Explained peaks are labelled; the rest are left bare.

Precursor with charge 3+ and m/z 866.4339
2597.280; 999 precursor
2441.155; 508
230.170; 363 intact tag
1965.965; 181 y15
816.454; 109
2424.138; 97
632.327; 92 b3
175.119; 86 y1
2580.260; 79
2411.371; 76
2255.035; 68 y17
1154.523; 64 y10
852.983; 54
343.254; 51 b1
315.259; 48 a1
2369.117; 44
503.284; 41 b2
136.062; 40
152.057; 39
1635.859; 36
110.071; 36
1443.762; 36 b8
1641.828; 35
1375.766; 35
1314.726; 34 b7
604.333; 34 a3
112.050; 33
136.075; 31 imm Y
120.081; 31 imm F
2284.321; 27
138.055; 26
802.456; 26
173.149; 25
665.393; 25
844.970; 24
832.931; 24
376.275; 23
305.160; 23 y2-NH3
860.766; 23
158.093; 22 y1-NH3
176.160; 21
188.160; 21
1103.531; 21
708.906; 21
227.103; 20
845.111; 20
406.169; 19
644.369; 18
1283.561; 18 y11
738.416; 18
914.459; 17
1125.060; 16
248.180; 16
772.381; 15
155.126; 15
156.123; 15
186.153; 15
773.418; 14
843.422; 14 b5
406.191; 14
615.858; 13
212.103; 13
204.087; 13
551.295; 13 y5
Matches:
  [+229.1629]-LC[+57.0215]EPNNK[+229.1629]EGYYGYTGAFR - fairly high
PTMs: a TMT 6/10/11-plex tag on the N-terminus, carbamidomethylation on C2 and a TMT 6/10/11-plex tag on K7
Calculated monoisotopic mass: 2596.2786 Da
Precursor error: +0.5 ppm
Matched intensity: 56%
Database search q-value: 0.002
Organism: Homo sapiens
Observed mass: 2596.280 Da
Termini: one end was not made by the enzyme
Order not shown by the fragments: P4-N5, N6-K7, G9-Y13, T14-F17

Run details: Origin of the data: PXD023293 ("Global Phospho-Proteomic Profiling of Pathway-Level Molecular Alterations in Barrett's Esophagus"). The material is from Homo sapiens. Recorded for this sample: material: esophageal biopsy; multiplexed: Barrett's esophagus, paired adjacent normal and non-Barrett's control biopsies. enzyme=trypsin. Data acquired on Q Exactive HF-X. These are deconvoluted peaks, so an ion of higher charge, the precursor included, can appear at its 1+ m/z.